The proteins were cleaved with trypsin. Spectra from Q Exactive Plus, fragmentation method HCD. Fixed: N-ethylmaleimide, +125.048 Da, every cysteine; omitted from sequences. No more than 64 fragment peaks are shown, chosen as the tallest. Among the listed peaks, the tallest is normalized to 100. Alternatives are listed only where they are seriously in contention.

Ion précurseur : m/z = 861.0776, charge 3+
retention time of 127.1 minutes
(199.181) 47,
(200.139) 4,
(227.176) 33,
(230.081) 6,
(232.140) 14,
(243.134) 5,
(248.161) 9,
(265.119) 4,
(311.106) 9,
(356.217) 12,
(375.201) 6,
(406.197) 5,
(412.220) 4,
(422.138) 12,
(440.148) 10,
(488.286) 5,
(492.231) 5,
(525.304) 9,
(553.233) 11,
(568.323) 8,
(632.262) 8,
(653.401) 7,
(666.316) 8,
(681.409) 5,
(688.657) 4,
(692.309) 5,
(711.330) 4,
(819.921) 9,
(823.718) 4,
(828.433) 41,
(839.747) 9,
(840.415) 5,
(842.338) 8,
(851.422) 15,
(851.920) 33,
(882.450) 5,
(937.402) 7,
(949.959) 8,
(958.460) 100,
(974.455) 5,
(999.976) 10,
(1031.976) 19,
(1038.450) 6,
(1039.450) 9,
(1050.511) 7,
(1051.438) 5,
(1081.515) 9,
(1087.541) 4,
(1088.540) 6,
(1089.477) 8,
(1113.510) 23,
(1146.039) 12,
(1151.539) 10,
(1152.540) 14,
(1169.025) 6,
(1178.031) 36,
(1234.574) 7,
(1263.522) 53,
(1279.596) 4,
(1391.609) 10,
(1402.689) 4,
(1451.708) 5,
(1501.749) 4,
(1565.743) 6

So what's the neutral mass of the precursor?
That works out to 2580.211 Da: (m/z − 1.00728) × 3.

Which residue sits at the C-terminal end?
Lysine, written K.

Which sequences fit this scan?
#1 ILEYM(ox)PVTNLKPDTEEAEDETK (firm, 99%)

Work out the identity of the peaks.
958.46,y17²⁺
1263.52,y11
199.18,a2
1178.03,y20²⁺
227.18,b2
1113.51,y19²⁺
1031.98,y18²⁺
1146.04,y20-CH4SO²⁺
422.14,internal EYM(ox)-H2O
356.22,b3
553.23,internal LEYM(ox)
1391.61,y12
440.15,internal EYM(ox)
999.98,y18-CH4SO²⁺
248.16,y2
1081.52,y19-CH4SO²⁺
311.11,internal YM(ox)
525.30,internal PVTNL
839.75,prec-CH4SO³⁺
666.32,b5
632.26,y11²⁺
1234.57,y21²⁺
653.40,internal PVTNLK
1169.03,y20-H2O²⁺
692.31,y6
406.20,internal LEY
492.23,y4
1051.44,y9
243.13,internal LE
412.22,internal PVTN

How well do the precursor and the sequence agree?
Error -1.7 ppm vs. calculated m/z 861.0790.

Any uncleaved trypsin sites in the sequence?
None.

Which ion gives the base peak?
The ion y17²⁺ gives the peak at m/z 958.460; it corresponds to the last 17 residues (PVTNLKPDTEEAEDETK), charge 2+.